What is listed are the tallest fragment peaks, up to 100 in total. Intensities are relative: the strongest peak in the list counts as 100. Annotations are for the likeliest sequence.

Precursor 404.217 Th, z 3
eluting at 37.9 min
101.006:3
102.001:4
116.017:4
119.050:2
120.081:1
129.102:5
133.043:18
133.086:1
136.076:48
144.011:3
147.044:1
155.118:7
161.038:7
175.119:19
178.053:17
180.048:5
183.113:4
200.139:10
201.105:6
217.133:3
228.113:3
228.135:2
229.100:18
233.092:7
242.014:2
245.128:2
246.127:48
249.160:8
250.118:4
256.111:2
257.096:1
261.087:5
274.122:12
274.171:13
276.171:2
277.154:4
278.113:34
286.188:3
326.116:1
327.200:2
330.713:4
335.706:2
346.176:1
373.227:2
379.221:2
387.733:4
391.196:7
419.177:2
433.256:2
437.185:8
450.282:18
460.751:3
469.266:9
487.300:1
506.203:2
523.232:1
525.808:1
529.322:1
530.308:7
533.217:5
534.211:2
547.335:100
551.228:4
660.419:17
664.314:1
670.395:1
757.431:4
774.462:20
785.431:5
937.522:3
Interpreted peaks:
175.12  y1 +R
450.28  y3 +FK
547.34  y4 +P
274.17  y4^2
660.42  y5 +L
330.71  y5^2
774.46  y6 +N
387.73  y6^2
937.52  y7 +Y
469.27  y7^2
525.81  y8^2 +L
274.12  b2 +C[Carbamidomethyl]L
437.19  b3 +Y
551.23  b4 +N
664.31  b5 +L
286.19  y2-NH3
433.26  y3-NH3
217.13  y3-NH3^2
529.32  y4-H2O
530.31  y4-NH3
757.43  y6-NH3
379.22  y6-NH3^2
460.75  y7-NH3^2
256.11  b2-H2O
419.18  b3-H2O
533.22  b4-H2O
133.04  a1
246.13  a2
523.23  a4
200.14  int(NL-CO)
228.14  int(NL)
245.13  int(PF)
249.16  int(LY-CO)
250.12  int(YN-CO)
276.17  int(FK)
277.15  int(LY)
278.11  int(YN)
391.20  int(LYN)
120.08  immonium F
136.08  immonium Y
Rank 1: C[Carbamidomethyl]LYNLPFKR - 0.99
PTMs: carbamidomethylation on C1
Formula: C56H87N15O13S
Matched intensity: 78%
Bonds covered: 7 of 8
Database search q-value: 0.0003
From protein: Stabilin-2 (STAB2, Q8WWQ8)
Protein's organism: Homo sapiens
Measured neutral mass: 1209.629 Da
Order not shown by the fragments: F7-K8

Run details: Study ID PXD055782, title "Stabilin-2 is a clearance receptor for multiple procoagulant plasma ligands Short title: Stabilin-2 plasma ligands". Source organism: Homo sapiens. The sample: material: cultured cells incubated with human plasma; treatment: human plasma and biotin (TurboID proximity labeling); extract: streptavidin pull-down of biotinylated proteins. The protease here was trypsin. The measurements used Q Exactive as the mass spectrometer and HCD for fragmentation.